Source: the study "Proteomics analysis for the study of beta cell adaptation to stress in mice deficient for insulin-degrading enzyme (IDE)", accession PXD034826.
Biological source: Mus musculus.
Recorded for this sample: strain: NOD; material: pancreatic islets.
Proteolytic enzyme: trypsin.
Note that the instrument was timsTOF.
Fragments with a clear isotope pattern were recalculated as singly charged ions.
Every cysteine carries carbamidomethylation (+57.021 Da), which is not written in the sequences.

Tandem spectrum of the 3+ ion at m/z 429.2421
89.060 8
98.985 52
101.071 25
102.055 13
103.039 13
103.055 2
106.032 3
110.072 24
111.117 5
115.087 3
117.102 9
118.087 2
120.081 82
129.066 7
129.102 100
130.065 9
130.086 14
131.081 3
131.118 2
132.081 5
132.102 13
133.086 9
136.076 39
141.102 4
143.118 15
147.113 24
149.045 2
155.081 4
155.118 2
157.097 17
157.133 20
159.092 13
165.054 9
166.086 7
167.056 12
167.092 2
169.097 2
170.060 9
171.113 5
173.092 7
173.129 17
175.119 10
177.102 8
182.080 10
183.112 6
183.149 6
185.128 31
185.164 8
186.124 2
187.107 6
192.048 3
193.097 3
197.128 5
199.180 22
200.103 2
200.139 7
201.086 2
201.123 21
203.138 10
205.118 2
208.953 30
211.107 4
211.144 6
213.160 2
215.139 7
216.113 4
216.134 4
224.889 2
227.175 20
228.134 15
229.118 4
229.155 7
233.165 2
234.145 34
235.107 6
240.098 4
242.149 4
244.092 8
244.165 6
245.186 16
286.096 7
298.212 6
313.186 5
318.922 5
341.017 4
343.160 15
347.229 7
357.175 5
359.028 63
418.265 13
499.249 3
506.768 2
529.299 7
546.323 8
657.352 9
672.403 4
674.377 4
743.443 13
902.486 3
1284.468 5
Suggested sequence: GVVQDLQQAISK, 0.99
Modifications: none
Formula: C55H96N16O19
Precursor error: +0.5 ppm
Share of listed intensity explained: 28%
Bonds covered: 9 of 11
Neutral mass: 1284.704 Da
Residues the ladder does not order: G1-V2, V3-Q4
Ions assigned: 147.113 (y1) | 234.145 (y2) | 347.229 (y3) | 418.265 (y4) | 546.323 (y5) | 674.377 (y6) | 902.486 (y8) | 157.097 (b2) | 499.249 (b5) | 130.086 (y1-NH3) | 216.134 (y2-H2O) | 201.123 (y4-NH3++) | 529.299 (y5-NH3) | 657.352 (y6-NH3) | 506.768 (y9-H2O++) | 129.102 (a2) | 313.186 (QAI internal) | 343.160 (VQD internal) | 357.175 (QDL internal) | 101.071 (Imm-Q)